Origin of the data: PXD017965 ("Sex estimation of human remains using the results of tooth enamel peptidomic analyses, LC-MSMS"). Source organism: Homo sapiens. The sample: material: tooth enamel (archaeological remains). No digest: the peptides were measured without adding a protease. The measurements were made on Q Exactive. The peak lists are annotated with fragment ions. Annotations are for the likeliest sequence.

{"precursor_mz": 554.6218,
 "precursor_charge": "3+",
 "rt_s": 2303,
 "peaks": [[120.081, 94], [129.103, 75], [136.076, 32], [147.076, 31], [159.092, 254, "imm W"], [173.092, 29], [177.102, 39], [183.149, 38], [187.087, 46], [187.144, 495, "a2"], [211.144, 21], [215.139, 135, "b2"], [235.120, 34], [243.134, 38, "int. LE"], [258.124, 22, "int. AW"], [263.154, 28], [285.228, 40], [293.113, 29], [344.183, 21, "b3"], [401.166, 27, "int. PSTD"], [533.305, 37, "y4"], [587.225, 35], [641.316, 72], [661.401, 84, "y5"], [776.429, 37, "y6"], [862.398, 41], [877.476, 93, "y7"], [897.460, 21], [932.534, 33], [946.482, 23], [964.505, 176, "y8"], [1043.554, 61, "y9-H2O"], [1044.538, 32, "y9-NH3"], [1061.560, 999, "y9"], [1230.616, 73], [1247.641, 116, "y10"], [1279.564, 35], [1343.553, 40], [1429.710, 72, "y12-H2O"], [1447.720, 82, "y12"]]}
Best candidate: TLEAWPSTDKTKRE [almost certain]
Theoretical neutral mass: 1660.8420 Da
Backbone bonds with an ion: 9 of 13
Protein: Amelogenin, X isoform (AMELX, Q99217)
Protein positions: 175-188
Organism: Homo sapiens
Observed mass: 1660.844 Da
Stretches of unproven order: T1-L2, T11-E14